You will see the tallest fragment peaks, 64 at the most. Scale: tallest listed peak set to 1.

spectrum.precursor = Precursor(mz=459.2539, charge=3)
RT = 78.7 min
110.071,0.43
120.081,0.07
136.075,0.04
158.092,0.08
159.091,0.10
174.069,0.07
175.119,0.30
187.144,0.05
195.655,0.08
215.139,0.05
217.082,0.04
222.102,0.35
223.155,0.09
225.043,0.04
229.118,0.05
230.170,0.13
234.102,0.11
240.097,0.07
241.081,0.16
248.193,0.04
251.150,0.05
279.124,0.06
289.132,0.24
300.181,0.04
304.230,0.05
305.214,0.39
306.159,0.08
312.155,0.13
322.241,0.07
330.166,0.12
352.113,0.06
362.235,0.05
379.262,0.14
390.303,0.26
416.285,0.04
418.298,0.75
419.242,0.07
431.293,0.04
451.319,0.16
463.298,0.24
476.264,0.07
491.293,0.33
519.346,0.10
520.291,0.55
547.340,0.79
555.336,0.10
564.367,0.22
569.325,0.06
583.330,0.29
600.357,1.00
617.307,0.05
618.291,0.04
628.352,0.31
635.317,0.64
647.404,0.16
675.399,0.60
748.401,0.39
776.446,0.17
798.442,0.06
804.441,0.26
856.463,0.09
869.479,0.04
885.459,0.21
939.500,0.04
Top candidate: [+304.2071]-WHIDTIMR
Est. probability: 0.99
PTMs: a TMTpro tag on the N-terminus
Molecular formula: C56[13C]7H99N15[15N]2O15S
Calculated mass: 1374.7403 Da
Error: -0.3 ppm
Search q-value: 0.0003
Precursor neutral mass: 1374.740 Da
Assignments:
- imm H, 110.07
- y1-17, 158.09
- imm W, 159.09
- y1, 175.12
- int(TI-28), 187.14
- int(TI), 215.14
- int(DT), 217.08
- int(HI-28), 223.16
- int(ID), 229.12
- int(HI), 251.15
- y2-17, 289.13
- cleaved tag, 305.21
- y2, 306.16
- int(IDT-18), 312.16
- int(IDT), 330.17
- y3, 419.24
- a1, 463.30
- b1, 491.29
- y4, 520.29
- a2, 600.36
- y5-18, 617.31
- y5-17, 618.29
- b2, 628.35
- y5, 635.32
- y6, 748.40
- b4, 856.46
- y7, 885.46
- b5-18, 939.50

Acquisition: The specimen is from Mus musculus. The sample: material: chondrocytes; extract: total protein (unenriched); fraction: 01. Protease used: trypsin. Mass spectrometer used: Orbitrap Fusion Lumos.